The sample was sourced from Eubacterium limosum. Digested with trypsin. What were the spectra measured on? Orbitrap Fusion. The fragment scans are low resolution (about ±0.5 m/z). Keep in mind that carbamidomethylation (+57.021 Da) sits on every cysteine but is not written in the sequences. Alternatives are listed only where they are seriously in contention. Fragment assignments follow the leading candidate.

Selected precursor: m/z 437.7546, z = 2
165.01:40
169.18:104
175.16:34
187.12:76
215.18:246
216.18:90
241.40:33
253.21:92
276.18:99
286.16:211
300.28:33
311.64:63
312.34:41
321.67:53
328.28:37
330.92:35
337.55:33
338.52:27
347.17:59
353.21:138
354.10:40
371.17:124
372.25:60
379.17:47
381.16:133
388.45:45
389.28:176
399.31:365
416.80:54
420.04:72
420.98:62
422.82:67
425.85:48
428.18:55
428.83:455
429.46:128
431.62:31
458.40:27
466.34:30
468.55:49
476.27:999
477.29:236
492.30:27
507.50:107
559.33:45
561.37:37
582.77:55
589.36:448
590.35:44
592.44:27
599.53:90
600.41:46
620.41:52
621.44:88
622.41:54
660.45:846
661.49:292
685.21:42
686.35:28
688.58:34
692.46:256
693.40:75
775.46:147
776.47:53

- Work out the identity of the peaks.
  175.16 = y(1); 276.18 = y(2); 389.28 = y(3); 476.27 = y(4); 589.36 = y(5); 660.45 = y(6); 775.46 = y(7); 215.18 = b(2); 286.16 = b(3); 399.31 = b(4); 381.16 = b(4)-H2O; 187.12 = a(2); 428.83 = p-H2O²⁺; 477.29 = y(4) 13C; 590.35 = y(5) 13C; 661.49 = y(6) 13C; 776.47 = y(7) 13C

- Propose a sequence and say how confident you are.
  VDALSLTR (99%)

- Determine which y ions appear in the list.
  y1, y2, y3, y4, y5, y6 and y7.

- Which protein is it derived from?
  Ferredoxin (B2M23_08375, A0AAC9QTU0), residues 57 to 64; number of other genes with the same peptide: 2.

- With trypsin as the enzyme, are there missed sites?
  None present.

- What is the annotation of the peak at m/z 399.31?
  m/z 399.31 is due to b(4), that is, the first 4 residues (VDAL), charge 1+.